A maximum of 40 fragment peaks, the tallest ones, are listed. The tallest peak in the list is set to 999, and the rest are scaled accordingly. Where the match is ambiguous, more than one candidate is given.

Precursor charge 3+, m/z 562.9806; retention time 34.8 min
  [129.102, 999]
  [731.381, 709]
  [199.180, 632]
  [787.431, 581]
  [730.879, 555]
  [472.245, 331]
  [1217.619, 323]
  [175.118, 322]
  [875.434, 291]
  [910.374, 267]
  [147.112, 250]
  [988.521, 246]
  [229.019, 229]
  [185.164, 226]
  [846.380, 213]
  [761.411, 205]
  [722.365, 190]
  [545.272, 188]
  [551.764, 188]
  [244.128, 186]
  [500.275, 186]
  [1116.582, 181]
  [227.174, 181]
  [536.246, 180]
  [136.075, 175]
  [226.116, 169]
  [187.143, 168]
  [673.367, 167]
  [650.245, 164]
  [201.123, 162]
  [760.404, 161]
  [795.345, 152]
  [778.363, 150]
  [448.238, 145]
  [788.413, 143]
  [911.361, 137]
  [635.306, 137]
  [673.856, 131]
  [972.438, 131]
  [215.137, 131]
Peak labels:
| m/z | ion |
|---|---|
| 129.102 | y1-H2O |
| 147.112 | y1 |
| 199.180 | a2 |
| 227.174 | b2 |
| 673.367 | y11 2+ |
| 722.365 | y12-NH3 2+ |
| 730.879 | y12 2+ |
| 731.381 | y12 2+ M+1 |
| 760.404 | y6 |
| 787.431 | y13 2+ |
| 875.434 | y7 |
| 988.521 | y8 |
| 1116.582 | y9 |
| 1217.619 | y10 |
Proposed peptide: IIDKTQLDEENLKK - 99%
Elemental formula: C73H127N19O26
Monoisotopic mass: 1685.9200 Da
Precursor error: +0.0 ppm
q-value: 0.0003
Protein match: Serine/threonine-protein kinase SIK3 (SIK3, Q9Y2K2)
Observed mass: 1685.920 Da
Order not shown by the fragments: E9-K13

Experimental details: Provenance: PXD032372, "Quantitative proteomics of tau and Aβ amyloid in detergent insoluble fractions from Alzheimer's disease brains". The sample derives from Homo sapiens. Sample details: material: frontal cortex; clinical group: Alzheimer's disease. Protein cleavage by trypsin. MS instrument: Orbitrap Eclipse | fragmentation: HCD.